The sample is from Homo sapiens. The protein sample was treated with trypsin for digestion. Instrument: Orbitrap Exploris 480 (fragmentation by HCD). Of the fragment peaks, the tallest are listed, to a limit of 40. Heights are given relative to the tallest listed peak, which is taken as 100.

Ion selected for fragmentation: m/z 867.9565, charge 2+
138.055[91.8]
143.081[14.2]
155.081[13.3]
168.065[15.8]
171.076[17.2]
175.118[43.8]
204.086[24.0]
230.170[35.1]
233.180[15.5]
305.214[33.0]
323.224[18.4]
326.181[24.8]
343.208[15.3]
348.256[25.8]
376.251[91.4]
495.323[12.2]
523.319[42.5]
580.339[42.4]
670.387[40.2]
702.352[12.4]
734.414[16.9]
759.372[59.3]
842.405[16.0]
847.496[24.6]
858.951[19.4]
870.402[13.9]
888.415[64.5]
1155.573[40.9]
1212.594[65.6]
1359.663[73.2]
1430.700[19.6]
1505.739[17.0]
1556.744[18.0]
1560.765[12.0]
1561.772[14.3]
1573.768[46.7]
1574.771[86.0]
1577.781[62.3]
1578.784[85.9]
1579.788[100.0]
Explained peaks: int(GP) 155.081 | y1+ 175.118 | tag ion 305.214 | y3-NH3+ 326.181 | y3+ 343.208 | a1+ 348.256 | b1+ 376.251 | a2+ 495.323 | b2+ 523.319 | b3+ 580.339 | y8+ 702.352 | b5+ 734.414 | y9+ 759.372 | b6+ 847.496 | precursor-H2O++ 858.951 | y10-H2O+ 870.402 | y10+ 888.415 | y13+ 1155.573 | y14+ 1212.594 | y15+ 1359.663
Proposed peptide: [+304.2071]-AFGPGLQ[+0.9840]GGSAGSPAR
Probability: 99%
Competing matches: n/a
Theoretical neutral mass: 1733.9021 Da
Precursor error: -2.1 ppm
Cleavages seen: 9 of 15
From protein: Filamin-A (FLNA, P21333)
Protein positions: 1072-1087
Species: Homo sapiens